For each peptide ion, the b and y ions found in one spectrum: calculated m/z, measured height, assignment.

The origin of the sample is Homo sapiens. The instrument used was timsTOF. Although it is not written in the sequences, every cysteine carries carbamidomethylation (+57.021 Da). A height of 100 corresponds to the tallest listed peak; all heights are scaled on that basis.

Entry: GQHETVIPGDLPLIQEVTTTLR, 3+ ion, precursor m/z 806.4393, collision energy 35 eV
383.1981 60.2 = b7++
389.2507 29.7 = y3
452.1888 32.4 = b4
474.2614 40.6 = y8++
490.2984 39.2 = y4
517.7487 35.8 = b10++
553.2365 41.2 = b5
574.2908 47.3 = b11++
591.3461 58.1 = y5
622.8171 61.5 = b12++
635.8719 41.9 = y11++
652.3049 31.8 = b6
679.3591 31.1 = b13++
690.4145 44.6 = y6
692.4139 35.1 = y12++
735.9012 29.1 = b14++
765.3890 100.0 = b7
799.9305 58.8 = b15++
819.4570 53.4 = y7
826.9645 69.6 = y15++
864.4518 56.1 = b16++
947.5156 33.8 = y8
1034.4901 36.5 = b10
1060.5997 43.2 = y9
1147.5742 54.7 = b11

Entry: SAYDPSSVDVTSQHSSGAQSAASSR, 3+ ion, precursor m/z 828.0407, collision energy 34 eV
322.1397 62.2 = b3
437.1667 31.5 = b4
534.2195 62.2 = b5
578.2892 68.5 = y6
708.2835 48.8 = b7
780.8717 63.0 = y16++
834.4064 34.6 = y9
838.3851 37.8 = y17++
931.4354 42.5 = y19++
974.9514 26.8 = y20++
1008.4705 86.6 = y11
1023.4778 30.7 = y21++
1080.9912 67.7 = y22++
1162.5229 100.0 = y23++

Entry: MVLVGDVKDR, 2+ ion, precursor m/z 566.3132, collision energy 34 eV
231.1162 16.1 = b2
344.2002 31.4 = b3
418.2408 30.3 = y3
443.2686 6.7 = b4
500.2901 9.9 = b5
517.3093 51.9 = y4
615.3171 18.2 = b6
632.3362 6.7 = y5
689.3577 100.0 = y6
788.4261 85.1 = y7
901.5101 54.2 = y8
1000.5786 12.0 = y9